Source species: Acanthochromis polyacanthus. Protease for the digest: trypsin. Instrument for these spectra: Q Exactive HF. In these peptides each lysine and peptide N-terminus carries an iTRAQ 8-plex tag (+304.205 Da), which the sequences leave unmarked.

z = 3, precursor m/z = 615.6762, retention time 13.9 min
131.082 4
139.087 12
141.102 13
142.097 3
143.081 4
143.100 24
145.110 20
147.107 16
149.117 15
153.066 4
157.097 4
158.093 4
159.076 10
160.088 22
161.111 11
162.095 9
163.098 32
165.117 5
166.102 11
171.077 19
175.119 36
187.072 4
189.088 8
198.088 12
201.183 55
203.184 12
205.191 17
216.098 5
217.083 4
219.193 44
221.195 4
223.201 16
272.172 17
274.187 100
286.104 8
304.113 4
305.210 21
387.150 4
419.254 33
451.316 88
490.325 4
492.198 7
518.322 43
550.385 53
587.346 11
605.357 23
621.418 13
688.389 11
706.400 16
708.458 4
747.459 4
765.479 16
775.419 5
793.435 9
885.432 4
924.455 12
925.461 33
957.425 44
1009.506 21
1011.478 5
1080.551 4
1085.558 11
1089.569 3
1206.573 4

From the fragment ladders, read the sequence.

The neutral mass is 1844.007 Da for the 3+ precursor at m/z 615.6762.

y ions in order from the C-terminus, measured from water plus a proton (19.018):
y1 451.316: +432.298 = K(+304.21)
y2 550.385: +99.069 = V
y3 621.418: +71.033 = A
y4 708.458: +87.040 = S
y5 765.479: +57.021 = G
Spacing between the final y ion and MH+: 1079.54 = an unread stretch

b fragments, read from the N-terminus, starting with one proton (1.007):
b1 419.254: +418.247 = N with the terminal +304.21
b2 518.322: +99.068 = V
b3 605.357: +87.035 = S
b4 706.400: +101.043 = T
b5 793.435: +87.035 = S
b7 1009.506: +216.071 = possibly D + T, or E + S (order not shown)
b8 1080.551: +71.045 = A

These singly charged ions give only part of the sequence: NVSTS[gap 216.071]AGSAVK.

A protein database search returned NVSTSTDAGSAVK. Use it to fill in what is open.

- TD: calculated 216.075, observed 216.071
Whole peptide: calculated 1844.010 Da, measured 1844.007.

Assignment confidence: very high
Ions assigned:
internal-AGS-H2O: 198.09
internal-AGS: 216.10
internal-STD-H2O: 286.10
internal-STD: 304.11
intact tag: 305.21
b1: 419.25
y1: 451.32
a2: 490.33
b2: 518.32
y2: 550.39
b3-H2O: 587.35
b3: 605.36
y3: 621.42
b4-H2O: 688.39
b4: 706.40
y4: 708.46
y5-H2O: 747.46
y5: 765.48
b5-H2O: 775.42
b5: 793.44
b7: 1009.51
b8: 1080.55
b10-H2O: 1206.57